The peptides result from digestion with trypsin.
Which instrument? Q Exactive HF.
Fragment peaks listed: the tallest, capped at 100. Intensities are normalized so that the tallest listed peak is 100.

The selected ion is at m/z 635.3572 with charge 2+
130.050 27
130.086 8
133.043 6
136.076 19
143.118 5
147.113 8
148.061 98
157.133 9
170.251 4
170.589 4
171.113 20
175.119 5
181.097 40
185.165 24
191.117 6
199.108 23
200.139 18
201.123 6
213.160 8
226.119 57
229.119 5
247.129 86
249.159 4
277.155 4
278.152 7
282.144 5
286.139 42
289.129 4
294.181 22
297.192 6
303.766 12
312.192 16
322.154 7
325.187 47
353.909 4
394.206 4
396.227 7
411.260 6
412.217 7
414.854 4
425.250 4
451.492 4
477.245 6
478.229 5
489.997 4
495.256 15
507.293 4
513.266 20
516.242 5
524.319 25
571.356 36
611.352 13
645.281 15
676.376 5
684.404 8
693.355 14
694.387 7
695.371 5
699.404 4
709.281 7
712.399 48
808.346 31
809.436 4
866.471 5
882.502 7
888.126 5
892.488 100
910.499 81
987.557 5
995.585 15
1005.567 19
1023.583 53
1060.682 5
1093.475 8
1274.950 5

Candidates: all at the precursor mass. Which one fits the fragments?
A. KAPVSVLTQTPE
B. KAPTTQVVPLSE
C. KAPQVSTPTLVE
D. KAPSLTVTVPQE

C; KAPQVSTPTLVE.

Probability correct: 0.99
Fragment assignments: {"y1-H2O": 130.050, "y1": 148.061, "internal TP-CO": 171.113, "internal TP-H2O": 181.097, "internal LV-CO": 185.165, "internal TP": 199.108, "b2": 200.139, "internal LV": 213.160, "internal PQ": 226.119, "y2-H2O": 229.119, "y2": 247.129, "internal STP": 286.139, "internal PTL-H2O": 294.181, "b3": 297.192, "internal PTL": 312.192, "internal PQV": 325.187, "b8-H2O²⁺": 396.227, "internal PTLV": 411.260, "internal PQVS": 412.217, "b4": 425.250, "b5-NH3": 507.293, "internal PQVST": 513.266, "b5": 524.319, "b6": 611.352, "a7": 684.404, "b7-H2O": 694.387, "b7-NH3": 695.371, "b7": 712.399, "a9": 882.502, "b9-H2O": 892.488, "b9": 910.499, "a10": 995.585, "b10-H2O": 1005.567, "b10": 1023.583}